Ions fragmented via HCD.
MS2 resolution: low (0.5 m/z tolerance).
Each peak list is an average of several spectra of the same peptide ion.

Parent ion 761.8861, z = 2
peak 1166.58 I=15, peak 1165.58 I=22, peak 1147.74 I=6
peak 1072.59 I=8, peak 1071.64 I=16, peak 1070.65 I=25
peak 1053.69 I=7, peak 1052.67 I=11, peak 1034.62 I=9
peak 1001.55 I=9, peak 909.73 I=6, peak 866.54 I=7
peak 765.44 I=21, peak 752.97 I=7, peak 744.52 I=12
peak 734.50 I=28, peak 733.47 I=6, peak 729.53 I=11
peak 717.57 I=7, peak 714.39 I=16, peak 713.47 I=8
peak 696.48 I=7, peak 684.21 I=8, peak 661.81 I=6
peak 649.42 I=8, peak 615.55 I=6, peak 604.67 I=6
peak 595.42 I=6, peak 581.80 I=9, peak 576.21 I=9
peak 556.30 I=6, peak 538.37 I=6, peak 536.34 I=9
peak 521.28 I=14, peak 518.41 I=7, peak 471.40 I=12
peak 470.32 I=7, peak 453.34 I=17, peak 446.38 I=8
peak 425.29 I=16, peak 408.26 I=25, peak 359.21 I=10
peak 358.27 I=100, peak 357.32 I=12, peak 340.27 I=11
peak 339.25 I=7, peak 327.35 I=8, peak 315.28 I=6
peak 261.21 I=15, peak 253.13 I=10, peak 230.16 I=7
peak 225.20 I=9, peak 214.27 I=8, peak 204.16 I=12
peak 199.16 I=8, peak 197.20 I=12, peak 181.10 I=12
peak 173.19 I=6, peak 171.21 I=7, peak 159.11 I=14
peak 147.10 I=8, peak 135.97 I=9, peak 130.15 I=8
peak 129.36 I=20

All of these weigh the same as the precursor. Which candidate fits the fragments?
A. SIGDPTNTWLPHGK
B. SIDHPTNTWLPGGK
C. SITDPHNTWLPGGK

Selected: B, SIDHPTNTWLPGGK. Compare the matched b and y ions: 6 for A, 13 for B and 10 for C.

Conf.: 99%
Explained peaks:
358.27	y4
1070.65	y10
1165.58	b10
765.44	b7
453.34	b4
425.29	a4
1071.64	y10 iso1
1166.58	b10 iso1
261.21	y3
159.11	imm(W)
204.16	y2
471.40	y5
340.27	y4-H2O
1052.67	y10-H2O or b9
359.21	y4 iso1
1034.62	b9-H2O
147.10	y1
752.97	p-H2O(2+)
866.54	b8
1147.74	b10-H2O
661.81	y12(2+)
173.19	a2
595.42	y11-H2O(2+)